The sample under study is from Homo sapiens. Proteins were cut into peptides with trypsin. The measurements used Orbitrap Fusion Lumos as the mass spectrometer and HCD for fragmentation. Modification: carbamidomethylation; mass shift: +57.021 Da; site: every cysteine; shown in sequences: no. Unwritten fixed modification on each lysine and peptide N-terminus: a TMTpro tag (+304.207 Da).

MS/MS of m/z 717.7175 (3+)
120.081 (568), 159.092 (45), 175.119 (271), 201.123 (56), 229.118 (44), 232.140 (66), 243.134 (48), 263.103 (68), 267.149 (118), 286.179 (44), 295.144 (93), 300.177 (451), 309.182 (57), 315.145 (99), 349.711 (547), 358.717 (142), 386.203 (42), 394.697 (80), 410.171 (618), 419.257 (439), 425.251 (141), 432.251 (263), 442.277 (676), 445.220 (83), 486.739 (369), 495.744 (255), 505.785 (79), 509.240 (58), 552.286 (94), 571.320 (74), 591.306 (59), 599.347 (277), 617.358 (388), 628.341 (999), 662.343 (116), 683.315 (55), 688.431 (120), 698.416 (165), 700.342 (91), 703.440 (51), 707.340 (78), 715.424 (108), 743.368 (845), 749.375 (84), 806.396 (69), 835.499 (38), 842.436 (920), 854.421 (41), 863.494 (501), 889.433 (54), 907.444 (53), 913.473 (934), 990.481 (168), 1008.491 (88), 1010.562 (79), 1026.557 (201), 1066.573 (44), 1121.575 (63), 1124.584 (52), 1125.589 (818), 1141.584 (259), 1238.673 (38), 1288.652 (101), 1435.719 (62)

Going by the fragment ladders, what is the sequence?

The 3+ precursor at m/z 717.7175 corresponds to a neutral mass of 2150.131 Da.

y ions: C-terminus first, starting mass water plus a proton (19.018):
y1 175.119: +156.101 = R
y2 232.140: +57.021 = G
y4 442.277: +210.137 = a gap (could be L/I + P, in either order)
y5 571.320: +129.043 = E
y6 628.341: +57.021 = G
y7 743.368: +115.027 = D
y8 842.436: +99.068 = V
y9 913.473: +71.037 = A
y10 1026.557: +113.084 = L/I
y11 1141.584: +115.027 = D
y12 1288.652: +147.068 = F
y13 1435.719: +147.067 = F
Taking the last y ion from MH+ leaves 715.42 = residues not identified by this step

b-ion ladder, read starting at the N-terminus, from a single proton (1.007):
b1 419.257: +418.250 = N with the terminal +304.21
b3 617.358: +198.101 = a gap (could be P + T, in either order)
b5 863.494: +246.136 = a gap (could be F + V, in either order)
b6 1010.562: +147.068 = F
b7 1125.589: +115.027 = D
b8 1238.673: +113.084 = L/I

Between the cleavages of b 617.358 and y 1435.719, by the precursor mass: 99.07 = V

Reading, N- to C-terminus: N<gap 198.101>VFFDLAVDGE<gap 210.137>GR (unresolved stretches are given as masses). Each L may be isoleucine.

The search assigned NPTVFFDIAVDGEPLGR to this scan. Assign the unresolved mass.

198.101: PT, 198.100 by calculation
210.137: PL, 210.137 by calculation
Peptide mass: 2150.133 Da (calculated).

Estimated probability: 99%
Peaks accounted for: 175.119 y1, 232.140 y2, 442.277 y4, 571.320 y5, 628.341 y6, 743.368 y7, 842.436 y8, 913.473 y9, 1026.557 y10, 1141.584 y11, 1288.652 y12, 1435.719 y13, 419.257 b1, 617.358 b3, 863.494 b5, 1010.562 b6, 1125.589 b7, 1238.673 b8, 425.251 y4-NH3, 599.347 b3-H2O, 698.416 b4-H2O, 835.499 a5, 201.123 int TV, 229.118 int DI, 263.103 int FD, 267.149 int FF-CO, 295.144 int FF, 410.171 int FFD, 509.240 int VFFD, 707.340 int PTVFFD, 120.081 imm F